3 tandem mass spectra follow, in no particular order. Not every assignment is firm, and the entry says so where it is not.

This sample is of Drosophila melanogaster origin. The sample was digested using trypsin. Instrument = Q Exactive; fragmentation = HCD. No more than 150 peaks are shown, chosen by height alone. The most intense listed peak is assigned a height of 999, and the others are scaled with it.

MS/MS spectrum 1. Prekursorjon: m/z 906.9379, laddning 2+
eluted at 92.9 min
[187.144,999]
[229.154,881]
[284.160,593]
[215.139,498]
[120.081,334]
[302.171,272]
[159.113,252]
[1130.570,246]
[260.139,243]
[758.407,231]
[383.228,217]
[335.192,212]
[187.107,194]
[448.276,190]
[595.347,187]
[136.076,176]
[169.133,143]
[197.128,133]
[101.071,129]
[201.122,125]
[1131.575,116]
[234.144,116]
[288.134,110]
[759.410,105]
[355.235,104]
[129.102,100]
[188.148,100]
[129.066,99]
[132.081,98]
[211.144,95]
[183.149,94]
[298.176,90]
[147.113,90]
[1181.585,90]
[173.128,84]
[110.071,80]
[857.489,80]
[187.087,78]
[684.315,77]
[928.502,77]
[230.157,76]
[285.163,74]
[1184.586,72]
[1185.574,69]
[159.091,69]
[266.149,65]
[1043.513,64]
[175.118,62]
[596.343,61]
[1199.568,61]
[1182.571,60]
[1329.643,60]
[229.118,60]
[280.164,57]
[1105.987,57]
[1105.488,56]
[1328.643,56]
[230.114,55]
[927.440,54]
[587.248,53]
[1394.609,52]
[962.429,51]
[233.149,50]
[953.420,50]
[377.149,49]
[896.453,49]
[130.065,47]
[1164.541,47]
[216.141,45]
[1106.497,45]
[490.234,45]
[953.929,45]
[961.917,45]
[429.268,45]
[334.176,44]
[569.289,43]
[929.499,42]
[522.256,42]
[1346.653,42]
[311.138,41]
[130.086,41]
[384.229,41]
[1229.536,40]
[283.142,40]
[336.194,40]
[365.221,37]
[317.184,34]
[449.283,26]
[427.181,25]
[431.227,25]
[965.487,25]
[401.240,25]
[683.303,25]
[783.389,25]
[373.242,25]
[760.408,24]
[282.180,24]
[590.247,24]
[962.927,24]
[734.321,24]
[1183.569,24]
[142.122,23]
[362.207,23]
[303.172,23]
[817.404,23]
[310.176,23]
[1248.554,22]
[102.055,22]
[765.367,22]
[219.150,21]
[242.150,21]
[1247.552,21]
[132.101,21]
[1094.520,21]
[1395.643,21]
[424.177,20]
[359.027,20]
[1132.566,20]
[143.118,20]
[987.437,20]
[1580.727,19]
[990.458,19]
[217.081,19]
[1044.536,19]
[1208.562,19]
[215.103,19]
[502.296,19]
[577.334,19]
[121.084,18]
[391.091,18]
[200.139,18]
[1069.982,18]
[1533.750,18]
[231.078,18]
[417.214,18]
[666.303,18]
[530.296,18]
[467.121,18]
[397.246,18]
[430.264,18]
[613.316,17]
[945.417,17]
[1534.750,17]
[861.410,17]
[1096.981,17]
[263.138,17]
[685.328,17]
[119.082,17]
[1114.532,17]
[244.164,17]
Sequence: none found

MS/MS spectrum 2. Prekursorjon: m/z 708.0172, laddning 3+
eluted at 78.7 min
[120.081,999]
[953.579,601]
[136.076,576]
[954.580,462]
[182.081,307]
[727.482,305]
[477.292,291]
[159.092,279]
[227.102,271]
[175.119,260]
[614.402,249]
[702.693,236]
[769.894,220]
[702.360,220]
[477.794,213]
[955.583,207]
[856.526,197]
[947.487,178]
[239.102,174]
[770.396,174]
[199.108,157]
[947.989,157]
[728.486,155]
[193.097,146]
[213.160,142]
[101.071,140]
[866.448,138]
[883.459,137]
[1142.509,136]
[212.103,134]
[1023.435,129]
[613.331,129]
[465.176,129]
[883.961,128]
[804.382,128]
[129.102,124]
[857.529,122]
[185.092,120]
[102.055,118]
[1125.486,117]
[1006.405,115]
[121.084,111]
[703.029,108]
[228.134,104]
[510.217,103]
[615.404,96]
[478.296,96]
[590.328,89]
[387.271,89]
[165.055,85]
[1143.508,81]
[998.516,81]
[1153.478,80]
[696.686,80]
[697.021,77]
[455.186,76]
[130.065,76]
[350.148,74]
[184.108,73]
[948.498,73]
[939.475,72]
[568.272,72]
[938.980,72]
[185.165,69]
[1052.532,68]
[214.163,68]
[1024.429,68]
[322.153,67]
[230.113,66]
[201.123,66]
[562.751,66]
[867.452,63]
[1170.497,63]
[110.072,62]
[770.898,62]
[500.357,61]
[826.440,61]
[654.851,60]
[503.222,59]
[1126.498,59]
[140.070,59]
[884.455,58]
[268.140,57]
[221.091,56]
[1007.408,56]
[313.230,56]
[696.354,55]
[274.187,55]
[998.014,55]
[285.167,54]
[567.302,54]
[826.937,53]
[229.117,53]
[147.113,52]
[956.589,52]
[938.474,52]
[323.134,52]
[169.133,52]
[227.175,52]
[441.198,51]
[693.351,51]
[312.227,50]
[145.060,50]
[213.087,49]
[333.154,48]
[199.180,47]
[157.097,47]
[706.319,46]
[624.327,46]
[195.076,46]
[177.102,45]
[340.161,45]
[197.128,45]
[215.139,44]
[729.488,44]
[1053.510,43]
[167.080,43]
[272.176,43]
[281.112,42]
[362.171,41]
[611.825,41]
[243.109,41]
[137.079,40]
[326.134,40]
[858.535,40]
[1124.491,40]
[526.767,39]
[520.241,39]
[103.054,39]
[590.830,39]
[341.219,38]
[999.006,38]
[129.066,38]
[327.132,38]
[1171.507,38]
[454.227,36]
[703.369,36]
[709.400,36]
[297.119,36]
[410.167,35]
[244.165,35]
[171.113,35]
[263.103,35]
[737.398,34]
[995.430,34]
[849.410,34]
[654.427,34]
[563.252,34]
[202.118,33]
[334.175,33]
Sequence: unassigned

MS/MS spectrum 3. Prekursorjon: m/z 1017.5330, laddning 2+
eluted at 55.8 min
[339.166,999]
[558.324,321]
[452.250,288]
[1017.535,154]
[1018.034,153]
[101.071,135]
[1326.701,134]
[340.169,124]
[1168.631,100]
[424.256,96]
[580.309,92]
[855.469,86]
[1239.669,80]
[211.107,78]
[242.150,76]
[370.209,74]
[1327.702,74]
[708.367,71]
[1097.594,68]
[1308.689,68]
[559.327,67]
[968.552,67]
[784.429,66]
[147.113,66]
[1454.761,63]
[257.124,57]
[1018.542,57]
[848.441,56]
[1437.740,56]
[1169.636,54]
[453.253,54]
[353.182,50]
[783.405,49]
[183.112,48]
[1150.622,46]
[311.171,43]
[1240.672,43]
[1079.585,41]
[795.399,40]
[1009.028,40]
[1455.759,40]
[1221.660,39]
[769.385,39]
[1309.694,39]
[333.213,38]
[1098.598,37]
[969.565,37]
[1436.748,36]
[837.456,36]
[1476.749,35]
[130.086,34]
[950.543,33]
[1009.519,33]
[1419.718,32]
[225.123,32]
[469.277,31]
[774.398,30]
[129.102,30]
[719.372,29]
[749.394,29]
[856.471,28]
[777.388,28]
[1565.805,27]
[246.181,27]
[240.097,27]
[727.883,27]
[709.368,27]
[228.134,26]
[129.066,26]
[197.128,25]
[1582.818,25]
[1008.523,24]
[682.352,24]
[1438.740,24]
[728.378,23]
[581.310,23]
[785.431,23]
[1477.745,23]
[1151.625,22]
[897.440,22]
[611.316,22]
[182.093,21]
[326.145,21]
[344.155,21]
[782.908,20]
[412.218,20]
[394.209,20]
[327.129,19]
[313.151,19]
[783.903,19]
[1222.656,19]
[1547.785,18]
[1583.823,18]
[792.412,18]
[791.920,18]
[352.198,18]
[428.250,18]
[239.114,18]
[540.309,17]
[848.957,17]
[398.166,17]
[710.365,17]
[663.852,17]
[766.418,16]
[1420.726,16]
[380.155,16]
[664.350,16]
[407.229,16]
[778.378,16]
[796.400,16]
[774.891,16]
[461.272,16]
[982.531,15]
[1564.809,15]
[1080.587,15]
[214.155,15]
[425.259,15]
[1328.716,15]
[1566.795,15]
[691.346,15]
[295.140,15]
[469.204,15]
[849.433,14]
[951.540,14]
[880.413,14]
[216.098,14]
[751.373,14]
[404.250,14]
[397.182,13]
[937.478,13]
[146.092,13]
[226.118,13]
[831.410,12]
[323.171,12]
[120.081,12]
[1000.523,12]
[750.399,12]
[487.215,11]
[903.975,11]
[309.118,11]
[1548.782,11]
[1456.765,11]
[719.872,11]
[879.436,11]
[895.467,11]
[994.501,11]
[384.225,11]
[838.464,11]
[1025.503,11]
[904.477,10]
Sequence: not identified